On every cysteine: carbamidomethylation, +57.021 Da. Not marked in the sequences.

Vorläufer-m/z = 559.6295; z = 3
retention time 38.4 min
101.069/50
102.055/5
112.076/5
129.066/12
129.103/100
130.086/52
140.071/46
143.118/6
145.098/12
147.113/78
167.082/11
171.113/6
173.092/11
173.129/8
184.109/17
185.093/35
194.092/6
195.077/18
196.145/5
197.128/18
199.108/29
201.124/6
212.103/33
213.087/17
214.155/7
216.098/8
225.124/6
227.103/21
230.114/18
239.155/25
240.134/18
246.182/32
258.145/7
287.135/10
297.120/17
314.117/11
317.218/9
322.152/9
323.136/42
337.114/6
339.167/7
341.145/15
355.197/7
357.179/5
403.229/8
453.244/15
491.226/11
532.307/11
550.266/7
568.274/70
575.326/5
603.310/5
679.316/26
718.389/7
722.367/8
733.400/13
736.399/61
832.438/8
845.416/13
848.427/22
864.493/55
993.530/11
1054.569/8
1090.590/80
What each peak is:
147.113: y1
246.182: y2
317.218: y3
173.092: b2
129.103: y1-H2O
130.086: y1-NH3
145.098: a2
102.055: E immonium
Hits: {"TAYILGAGPCLENAVK": "highly likely"}
Modified residues: only the fixed ones; Calculated monoisotopic mass: 1675.8603 Da; Error: +3.8 ppm; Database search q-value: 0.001; Protein match: 6-hydroxymethylpterin diphosphokinase MptE-like domain-containing protein (TPE_2598, S5ZX94); Stretches of unproven order: T1-A2, Y3-N13

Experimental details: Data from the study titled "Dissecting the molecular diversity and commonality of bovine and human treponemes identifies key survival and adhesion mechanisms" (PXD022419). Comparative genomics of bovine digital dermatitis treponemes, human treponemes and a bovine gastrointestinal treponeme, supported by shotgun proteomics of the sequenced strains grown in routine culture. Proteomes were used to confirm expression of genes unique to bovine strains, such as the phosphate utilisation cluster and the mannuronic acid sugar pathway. Conditions of this sample: material: cell pellet. Peptides were generated by digestion with trypsin. Note that the instrument was Q Exactive.